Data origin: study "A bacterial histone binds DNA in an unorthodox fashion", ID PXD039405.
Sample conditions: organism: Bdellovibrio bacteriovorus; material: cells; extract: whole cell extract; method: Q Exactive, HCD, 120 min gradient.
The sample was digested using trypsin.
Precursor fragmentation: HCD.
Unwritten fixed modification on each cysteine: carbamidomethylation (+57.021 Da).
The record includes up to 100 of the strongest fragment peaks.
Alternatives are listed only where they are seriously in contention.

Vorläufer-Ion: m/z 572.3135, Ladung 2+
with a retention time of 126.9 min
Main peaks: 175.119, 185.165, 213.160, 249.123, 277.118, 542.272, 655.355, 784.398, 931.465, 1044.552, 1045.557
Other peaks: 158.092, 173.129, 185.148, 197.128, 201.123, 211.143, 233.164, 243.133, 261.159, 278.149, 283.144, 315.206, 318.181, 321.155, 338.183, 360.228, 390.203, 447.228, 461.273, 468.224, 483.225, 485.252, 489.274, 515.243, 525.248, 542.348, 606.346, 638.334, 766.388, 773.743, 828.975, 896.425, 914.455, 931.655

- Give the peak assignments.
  {"y1 +R": 175.119, "y2 +Y": 338.183, "y3 +F": 485.252, "y4 +G": 542.272, "y5 +L": 655.355, "y6 +E": 784.398, "y7 +F": 931.465, "y8 +L": 1044.552, "b2 +VL": 213.160, "b3 +F": 360.228, "b4 +E": 489.274, "y1-NH3": 158.092, "y2-NH3": 321.155, "y3-NH3": 468.224, "y4-NH3": 525.248, "y5-NH3": 638.334, "y6-H2O": 766.388, "a2": 185.165, "a4": 461.273, "int. LF-CO": 233.164, "int. EL": 243.133, "int. FE-CO": 249.123, "int. LF": 261.159, "int. FE": 277.118, "int. LGF": 318.181, "int. LFE": 390.203, "y8 13C": 1045.557}

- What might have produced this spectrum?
  VLFELGFYR (prob. 99%)

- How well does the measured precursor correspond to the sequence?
  The calculated m/z comes out at 572.3135, for an error of 0.0 ppm.